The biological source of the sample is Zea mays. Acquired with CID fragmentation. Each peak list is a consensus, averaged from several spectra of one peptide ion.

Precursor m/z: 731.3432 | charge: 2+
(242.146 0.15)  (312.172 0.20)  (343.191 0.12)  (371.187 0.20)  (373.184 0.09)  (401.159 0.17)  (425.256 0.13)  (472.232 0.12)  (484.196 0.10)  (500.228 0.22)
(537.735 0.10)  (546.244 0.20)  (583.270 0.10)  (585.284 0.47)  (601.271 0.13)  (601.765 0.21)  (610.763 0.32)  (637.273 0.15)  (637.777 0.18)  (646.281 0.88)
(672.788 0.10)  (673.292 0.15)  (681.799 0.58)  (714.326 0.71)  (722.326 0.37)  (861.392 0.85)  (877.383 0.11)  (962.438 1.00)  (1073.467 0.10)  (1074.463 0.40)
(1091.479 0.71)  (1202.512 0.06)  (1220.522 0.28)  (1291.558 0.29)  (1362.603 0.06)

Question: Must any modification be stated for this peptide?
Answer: Yes, it is modified: carbamidomethylation on C9.

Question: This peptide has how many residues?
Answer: 12 residues.

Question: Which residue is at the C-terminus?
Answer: Arginine (R)

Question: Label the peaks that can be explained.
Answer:
b3 242.15
y2 312.17
a4 343.19
b4 371.19
AAEE internal 401.16
y3 425.26
a5 472.23
b5 500.23
y8-NH3++ 537.74
y8++ 546.24
b6-H2O 583.27
y4 585.28
b6 601.27
y9-H2O++ 601.77
y9++ 610.76
y10-H2O++ 637.27
y10-H2O++ isotope 637.78
y10++ 646.28
y11-H2O++ 672.79
y11-NH3++ 673.29
y11++ 681.80
y5 714.33
precursor-H2O++ 722.33
y6 861.39
b8 877.38
y7 962.44
y8-H2O 1073.47
y8 1091.48
y9-H2O 1202.51
y9 1220.52
y10 1291.56
y11 1362.60

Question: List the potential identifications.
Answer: VAAEETFEC(cam)LHR, probability 99%

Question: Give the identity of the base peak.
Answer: The ion y7 gives the peak at m/z 962.438; it corresponds to the last 7 residues (TFECLHR), charge 1+.

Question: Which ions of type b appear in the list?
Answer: b3, b4, b5, b6 and b8.